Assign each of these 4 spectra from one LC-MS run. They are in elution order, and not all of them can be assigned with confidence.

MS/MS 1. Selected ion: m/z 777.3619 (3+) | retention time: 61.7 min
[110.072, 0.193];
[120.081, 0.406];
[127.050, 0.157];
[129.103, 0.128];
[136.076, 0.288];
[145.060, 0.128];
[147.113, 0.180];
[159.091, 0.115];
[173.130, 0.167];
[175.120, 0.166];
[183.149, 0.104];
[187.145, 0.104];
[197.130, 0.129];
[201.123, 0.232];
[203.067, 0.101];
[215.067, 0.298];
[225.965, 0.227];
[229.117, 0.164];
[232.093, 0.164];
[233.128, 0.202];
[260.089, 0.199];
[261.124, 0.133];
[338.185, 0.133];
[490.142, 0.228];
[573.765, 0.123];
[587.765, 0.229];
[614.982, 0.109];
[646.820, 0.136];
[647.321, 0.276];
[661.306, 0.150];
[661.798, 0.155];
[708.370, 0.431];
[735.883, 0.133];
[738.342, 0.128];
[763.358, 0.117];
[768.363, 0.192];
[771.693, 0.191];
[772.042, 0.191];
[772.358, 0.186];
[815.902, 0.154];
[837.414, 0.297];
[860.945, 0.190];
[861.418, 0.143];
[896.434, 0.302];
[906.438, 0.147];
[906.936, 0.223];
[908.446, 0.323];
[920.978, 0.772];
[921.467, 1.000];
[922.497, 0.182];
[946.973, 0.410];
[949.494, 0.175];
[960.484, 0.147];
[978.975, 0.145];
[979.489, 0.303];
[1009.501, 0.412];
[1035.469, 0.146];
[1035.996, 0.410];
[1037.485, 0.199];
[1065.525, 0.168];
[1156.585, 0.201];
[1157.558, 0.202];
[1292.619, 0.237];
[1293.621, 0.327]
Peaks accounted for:
y1: 175.12
y6: 708.37
y7: 837.41
y8: 908.45
y9: 1009.50
y10: 1156.59
y11: 1293.62
y11++: 647.32
y14++: 815.90
y16++: 920.98
y18++: 1036.00
b2: 260.09
b4: 490.14
b10++: 587.77
b11++: 661.31
b13-H2O++: 738.34
a1: 145.06
a2: 232.09
precursor-NH3+++: 771.69
int(LS-CO): 173.13
int(LS): 201.12
int(SD): 203.07
int(EV): 229.12
int(LSH): 338.19
Imm-H: 110.07
Imm-F: 120.08
Hits:
1. (+57.02)-DSDDPLSHIHFTAEGEVTFR | 40%
2. D(+57.02)SDDPLSHIHFTAEGEVTFR | 10%
3. DSDD(+57.02)PLSHIHFTAEGEVTFR | 10%
4. DSD(+57.02)DPLSHIHFTAEGEVTFR | 10%
5. none of these | 30%
The doubt is over which residue is modified.

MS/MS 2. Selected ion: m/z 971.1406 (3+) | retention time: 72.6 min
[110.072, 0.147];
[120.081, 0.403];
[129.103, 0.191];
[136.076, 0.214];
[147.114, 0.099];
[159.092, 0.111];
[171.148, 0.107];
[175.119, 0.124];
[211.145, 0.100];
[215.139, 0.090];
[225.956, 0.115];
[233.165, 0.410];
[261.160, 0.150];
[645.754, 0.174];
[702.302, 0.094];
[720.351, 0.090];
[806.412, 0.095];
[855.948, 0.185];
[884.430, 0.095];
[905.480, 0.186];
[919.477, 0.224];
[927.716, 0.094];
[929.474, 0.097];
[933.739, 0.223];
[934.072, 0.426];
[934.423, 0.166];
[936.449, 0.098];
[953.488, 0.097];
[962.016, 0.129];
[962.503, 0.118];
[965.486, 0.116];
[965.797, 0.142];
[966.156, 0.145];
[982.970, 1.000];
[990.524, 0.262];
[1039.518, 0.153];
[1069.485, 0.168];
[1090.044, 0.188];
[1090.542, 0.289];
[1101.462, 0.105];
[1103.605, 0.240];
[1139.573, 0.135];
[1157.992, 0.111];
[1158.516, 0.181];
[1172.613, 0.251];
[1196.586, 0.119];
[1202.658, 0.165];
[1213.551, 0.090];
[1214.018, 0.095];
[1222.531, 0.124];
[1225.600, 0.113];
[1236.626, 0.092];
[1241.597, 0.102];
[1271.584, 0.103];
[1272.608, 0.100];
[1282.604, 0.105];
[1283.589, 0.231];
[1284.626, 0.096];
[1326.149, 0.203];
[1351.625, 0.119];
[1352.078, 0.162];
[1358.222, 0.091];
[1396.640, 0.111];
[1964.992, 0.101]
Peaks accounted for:
y1: 175.12
y8: 936.45
y10: 1196.59
y12++: 720.35
y17++: 982.97
y18++: 1039.52
y19++: 1090.04
y20++: 1139.57
y22++: 1225.60
y23++: 1282.60
y24++: 1326.15
y24+++: 884.43
b2: 261.16
b9-H2O: 929.47
a2: 233.17
precursor-NH3+++: 965.49
Imm-F: 120.08
y19++ isotope: 1090.54
Hits:
1. FLSNGN(+0.98)VTIPGQQDKDLFSETLEAMR | 60%
2. FLSN(+0.98)GNVTIPGQQDKDLFSETLEAMR | 30%

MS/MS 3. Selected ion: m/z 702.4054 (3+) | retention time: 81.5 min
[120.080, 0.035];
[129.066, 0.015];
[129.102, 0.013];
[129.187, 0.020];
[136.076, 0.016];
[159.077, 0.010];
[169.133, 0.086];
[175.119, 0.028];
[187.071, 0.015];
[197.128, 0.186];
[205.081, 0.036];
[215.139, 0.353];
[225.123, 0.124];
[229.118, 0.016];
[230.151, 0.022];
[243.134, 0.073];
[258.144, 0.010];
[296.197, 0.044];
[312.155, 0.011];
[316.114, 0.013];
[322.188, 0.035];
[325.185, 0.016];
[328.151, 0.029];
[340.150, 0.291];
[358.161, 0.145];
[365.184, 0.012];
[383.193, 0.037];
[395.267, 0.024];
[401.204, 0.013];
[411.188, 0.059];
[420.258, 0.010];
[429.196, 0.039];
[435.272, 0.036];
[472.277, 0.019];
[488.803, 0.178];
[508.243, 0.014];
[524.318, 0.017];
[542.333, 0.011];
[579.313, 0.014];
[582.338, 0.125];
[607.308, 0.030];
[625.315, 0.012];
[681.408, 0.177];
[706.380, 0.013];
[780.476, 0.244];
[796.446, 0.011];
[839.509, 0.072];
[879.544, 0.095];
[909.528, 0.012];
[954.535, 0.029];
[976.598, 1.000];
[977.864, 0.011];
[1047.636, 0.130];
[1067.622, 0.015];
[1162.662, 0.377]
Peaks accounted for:
y1: 175.12
y7: 839.51
y7++: 420.26
y8: 954.54
y9: 1067.62
b2: 258.14
b4: 472.28
a2: 230.15
Hits:
1. (+57.02)-SLLTPLNLEIDPNIQIVR | 35%
2. none of these | 65%

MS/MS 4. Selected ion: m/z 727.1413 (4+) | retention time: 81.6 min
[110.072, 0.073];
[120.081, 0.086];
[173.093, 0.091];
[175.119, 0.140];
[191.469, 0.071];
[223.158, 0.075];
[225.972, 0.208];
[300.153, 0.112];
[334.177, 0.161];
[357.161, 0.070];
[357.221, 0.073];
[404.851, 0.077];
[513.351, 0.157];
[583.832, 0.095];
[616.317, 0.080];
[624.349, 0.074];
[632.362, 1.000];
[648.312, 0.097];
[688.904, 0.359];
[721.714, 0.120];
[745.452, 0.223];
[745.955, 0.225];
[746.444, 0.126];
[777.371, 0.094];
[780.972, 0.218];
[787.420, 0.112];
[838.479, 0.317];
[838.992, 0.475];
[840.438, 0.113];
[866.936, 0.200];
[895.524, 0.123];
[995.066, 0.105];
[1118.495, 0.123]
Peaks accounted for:
y1: 175.12
y4: 513.35
y10++: 583.83
y11++: 632.36
y12++: 688.90
y13++: 745.45
y14++: 780.97
y15++: 838.48
y18++: 995.07
int(ALD): 300.15
y13++ isotope: 745.96
Hits:
1. DGNGSGTTLLEALDAILPPSRPTDKPLR selected as M+1 | 70%
2. DGN(+0.98)GSGTTLLEALDAILPPSRPTDKPLR | 20%
Either deamidation, or the instrument picked a heavier isotope.

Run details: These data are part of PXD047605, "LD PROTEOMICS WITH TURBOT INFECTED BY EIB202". The sample material stems from Scophthalmus maximus. Conditions of this sample: material: liver lipid droplets; time: 48 hours post-injection; treatment: PBS injection (control). The proteins were cleaved with trypsin. Acquisition: HCD on Q Exactive HF.